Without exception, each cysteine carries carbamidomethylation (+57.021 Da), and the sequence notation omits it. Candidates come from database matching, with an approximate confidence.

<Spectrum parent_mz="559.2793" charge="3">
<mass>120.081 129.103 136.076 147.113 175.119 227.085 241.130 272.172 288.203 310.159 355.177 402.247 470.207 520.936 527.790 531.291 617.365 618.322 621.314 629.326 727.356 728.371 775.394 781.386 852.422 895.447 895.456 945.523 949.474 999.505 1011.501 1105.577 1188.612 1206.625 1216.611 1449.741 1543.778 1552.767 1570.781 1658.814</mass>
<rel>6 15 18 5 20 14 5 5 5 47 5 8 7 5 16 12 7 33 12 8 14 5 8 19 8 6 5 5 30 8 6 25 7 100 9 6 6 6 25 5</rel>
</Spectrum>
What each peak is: {"y1 +R": 175.119, "y2 +I": 288.203, "y3 +N": 402.247, "y4 +E": 531.291, "y5 +S": 618.322, "y6 +Y": 781.386, "y7 +A": 852.422, "y8 +P": 949.474, "y9 +R": 1105.577, "y10 +T": 1206.625, "y11^3+ +K[Biotin]": 520.936, "b2 +DK[Biotin]": 470.207, "b4 +TR": 727.356, "b6 +PA": 895.447, "y10-18": 1188.612, "y11-17": 1543.778, "b4-18^2+": 355.177, "Y immonium": 136.076}
Best match: DK[Biotin]TRPAYSENIR
Estimated probability: 90%
Could also be: none
Mods: biotinylation on K2
Error: +0.8 ppm
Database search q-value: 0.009
Source protein: Pentafunctional AROM polypeptide (SMACR_02366, A0A8S8ZL03)
Location: 977-988
Species: Sordaria macrospora

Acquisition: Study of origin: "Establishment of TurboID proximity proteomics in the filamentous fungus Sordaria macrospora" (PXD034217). The sample under study is from Sordaria macrospora. Experimental condition: material: mycelium; medium: Sordaria Westergaard's medium with 50 nM biotin and 40 mg/L arginine; time: 4 days growth; treatment: biotin boost 10 µM, 30 min; extract: biotin affinity purification (Strep-Tactin). Digested with trypsin. Note that the instrument was Q Exactive HF. Multiply charged fragments may be listed at their singly charged m/z, since the data were charge-deconvoluted.